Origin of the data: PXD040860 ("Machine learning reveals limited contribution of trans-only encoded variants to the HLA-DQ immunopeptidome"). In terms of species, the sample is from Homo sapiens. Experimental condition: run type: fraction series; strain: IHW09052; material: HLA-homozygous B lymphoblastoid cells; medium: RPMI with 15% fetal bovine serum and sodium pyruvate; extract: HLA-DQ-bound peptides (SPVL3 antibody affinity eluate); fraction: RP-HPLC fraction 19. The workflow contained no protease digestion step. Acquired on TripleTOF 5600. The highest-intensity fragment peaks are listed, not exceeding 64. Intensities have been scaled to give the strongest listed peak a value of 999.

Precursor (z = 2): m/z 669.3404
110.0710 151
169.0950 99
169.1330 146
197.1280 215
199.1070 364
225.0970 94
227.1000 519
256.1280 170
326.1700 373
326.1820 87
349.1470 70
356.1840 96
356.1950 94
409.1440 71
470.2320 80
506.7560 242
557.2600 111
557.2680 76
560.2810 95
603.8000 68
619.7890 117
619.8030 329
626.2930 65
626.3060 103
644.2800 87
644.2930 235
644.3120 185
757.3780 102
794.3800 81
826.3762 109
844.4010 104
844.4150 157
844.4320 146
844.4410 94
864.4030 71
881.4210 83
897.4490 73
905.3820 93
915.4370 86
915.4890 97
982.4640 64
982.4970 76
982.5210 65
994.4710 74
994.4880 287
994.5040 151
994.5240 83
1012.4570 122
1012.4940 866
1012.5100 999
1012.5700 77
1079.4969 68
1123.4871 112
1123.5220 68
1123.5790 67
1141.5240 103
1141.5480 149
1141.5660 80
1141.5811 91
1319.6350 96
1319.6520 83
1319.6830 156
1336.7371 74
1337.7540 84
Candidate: VPEPASLSSNHSL
Chance of being right: 99%
Could also be: n/a
Modifications: none; Error: +3.0 ppm; Bond coverage: 12 of 12; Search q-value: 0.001; Protein match: Interleukin-2 receptor subunit beta (IL2RB, P14784); Protein's organism: Homo sapiens; Observed mass: 1336.666 Da; Stretches of unproven order: none
Ions assigned:
mz,ion
110.07,immonium H
169.10,int PA
169.13,a2
197.13,b2
225.10,int HS
256.13,int PAS
326.17,b3
356.20,y3
470.23,y4
506.76,y10++
557.27,y5
560.28,b11++
603.80,b12++
619.80,y12++
626.29,y6-H2O
644.29,y6
757.38,y7
844.42,y8
897.45,y9-H2O
915.44,y9
982.50,b10
994.49,y10-H2O
1012.51,y10
1123.52,y11-H2O
1141.55,y11